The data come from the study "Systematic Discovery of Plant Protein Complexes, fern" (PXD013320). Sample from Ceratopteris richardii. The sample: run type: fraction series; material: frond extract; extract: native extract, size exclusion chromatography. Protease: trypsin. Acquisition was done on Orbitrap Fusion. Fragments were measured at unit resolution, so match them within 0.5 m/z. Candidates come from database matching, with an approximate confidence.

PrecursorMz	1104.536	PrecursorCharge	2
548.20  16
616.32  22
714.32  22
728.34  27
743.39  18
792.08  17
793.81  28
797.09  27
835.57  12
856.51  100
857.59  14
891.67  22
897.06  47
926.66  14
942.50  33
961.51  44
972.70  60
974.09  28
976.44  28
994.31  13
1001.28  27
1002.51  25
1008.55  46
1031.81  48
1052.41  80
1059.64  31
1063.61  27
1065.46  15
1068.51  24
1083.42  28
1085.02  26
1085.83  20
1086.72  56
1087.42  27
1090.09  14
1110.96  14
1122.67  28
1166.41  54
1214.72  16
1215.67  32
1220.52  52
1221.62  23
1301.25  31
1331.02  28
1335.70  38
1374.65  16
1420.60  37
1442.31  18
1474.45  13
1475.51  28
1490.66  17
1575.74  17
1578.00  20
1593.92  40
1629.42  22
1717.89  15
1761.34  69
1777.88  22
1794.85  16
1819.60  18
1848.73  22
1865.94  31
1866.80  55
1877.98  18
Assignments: 728.34 y7 | 856.51 y8 | 1214.72 y12 | 1490.66 y14 | 994.31 b9 | 1593.92 b15 | 1794.85 b17 | 1865.94 b18 | 976.44 b9-18 | 1575.74 b15-18 | 1777.88 b17-17 | 857.59 y8 iso1
Assignment: AIM[Oxidation]ISDAM[Oxidation]ETGTVQINSAPAR (90%)
Modified residues: oxidation on M3 and oxidation on M8 | Molecular formula: C90H154N26O34S2 | Backbone bonds with an ion: 7 of 20 | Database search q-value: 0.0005 | Protein: NADP-dependent glyceraldehyde-3-phosphate dehydrogenase (KP509_07G028200, A0A8T2UGD2) | Organism: Ceratopteris richardii | Neutral mass: 2207.057 Da | Stretches of unproven order: A1-A7, M8-E9, T10-V13, N16-S17, P19-R21